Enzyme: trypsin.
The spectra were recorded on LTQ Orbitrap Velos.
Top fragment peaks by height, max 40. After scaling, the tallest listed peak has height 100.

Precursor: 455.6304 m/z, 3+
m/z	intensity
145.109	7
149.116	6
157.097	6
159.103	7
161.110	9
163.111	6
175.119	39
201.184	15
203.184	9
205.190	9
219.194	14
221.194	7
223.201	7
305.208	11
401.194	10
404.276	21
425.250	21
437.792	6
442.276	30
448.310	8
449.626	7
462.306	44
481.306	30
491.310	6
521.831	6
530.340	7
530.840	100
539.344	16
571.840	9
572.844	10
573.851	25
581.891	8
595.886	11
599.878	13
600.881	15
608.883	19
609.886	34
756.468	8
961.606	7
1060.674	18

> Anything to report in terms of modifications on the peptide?
Yes, specifically an iTRAQ 8-plex tag on the N-terminus and an iTRAQ 8-plex tag on K3.

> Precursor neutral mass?
M = (m/z − 1.00728) × 3 = 1363.869 Da.

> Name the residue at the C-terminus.
Arginine, symbol R.

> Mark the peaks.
{"y1": 175.119, "y4": 442.276, "y5^2+": 437.792, "y6": 961.606, "y6^2+": 481.306, "b1": 404.276, "b2": 491.310, "b3^2+": 462.306, "b5^2+": 539.344, "b6^2+": 595.886, "y4-NH3": 425.250, "b5-H2O^2+": 530.340, "parent-H2O^3+": 449.626}

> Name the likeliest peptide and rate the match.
{"(+304.21)-VSK(+304.21)PGLR": 0.98}

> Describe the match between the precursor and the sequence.
Using the theoretical m/z of 455.6326, one obtains an error of -4.9 ppm.

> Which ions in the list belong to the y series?
y1, y4, y5 and y6.